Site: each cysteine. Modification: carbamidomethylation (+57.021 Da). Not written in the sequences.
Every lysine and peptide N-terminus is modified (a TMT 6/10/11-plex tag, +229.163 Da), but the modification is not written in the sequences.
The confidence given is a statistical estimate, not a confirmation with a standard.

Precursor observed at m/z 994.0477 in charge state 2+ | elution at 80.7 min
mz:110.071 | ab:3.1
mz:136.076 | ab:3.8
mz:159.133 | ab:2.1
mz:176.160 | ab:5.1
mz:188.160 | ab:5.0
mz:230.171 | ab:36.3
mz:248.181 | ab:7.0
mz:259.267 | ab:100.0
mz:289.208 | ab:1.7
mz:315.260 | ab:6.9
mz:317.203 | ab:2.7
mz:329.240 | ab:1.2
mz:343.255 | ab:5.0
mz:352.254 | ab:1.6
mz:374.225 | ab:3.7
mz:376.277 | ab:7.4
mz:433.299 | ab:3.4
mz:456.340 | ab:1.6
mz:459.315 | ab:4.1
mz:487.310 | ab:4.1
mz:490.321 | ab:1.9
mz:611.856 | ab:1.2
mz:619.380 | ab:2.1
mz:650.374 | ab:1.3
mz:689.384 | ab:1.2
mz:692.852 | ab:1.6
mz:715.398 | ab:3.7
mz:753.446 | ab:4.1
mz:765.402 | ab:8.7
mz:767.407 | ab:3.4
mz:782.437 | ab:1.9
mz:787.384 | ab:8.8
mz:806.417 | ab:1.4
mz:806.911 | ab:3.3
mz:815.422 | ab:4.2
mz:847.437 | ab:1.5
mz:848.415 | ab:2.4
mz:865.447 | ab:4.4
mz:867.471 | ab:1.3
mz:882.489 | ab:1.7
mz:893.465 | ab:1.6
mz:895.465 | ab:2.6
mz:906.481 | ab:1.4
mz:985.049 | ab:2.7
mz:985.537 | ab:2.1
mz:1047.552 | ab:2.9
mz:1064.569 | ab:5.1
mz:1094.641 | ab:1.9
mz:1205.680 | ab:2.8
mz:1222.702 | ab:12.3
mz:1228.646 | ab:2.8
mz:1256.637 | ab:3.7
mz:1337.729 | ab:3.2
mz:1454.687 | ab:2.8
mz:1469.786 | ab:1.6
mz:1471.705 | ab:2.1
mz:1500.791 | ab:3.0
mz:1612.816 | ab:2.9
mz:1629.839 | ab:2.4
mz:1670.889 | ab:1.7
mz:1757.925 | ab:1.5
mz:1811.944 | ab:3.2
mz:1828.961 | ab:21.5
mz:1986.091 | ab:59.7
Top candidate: SGLYDQVIEQLNK and a sodium ion in place of a proton (+21.982 Da), position not fixed by the fragments
Assignment confidence: 0.90
Taxon: Bacillus subtilis
Precursor neutral mass: 1986.081 Da
Peak identities: 230.171: tag ion; 1222.702: y8; 765.402: b5; 376.277: y1; 487.310: b3; 459.315: a3; 136.076: Imm-Y; 374.225: b2; 1256.637: b9; 1337.729: y9; 1500.791: y10; 1205.680: y8-17; 1228.646: a9; 317.203: b1; 985.049: precursor-18(2+); 985.537: precursor-17(2+); 1094.641: y7; 490.321: y2; 882.489: y5; 1670.889: y12; 289.208: a1; 893.465: b6; 650.374: b4; 611.856: y8(2+)

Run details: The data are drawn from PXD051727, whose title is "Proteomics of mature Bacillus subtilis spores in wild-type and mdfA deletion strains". Sample origin: Bacillus subtilis PY79. Sample details: strain: PY79; material: mature spores; extract: high pH reversed-phase peptide fraction; fraction: 5. Proteolytic enzyme: trypsin. The instrument was Orbitrap Fusion.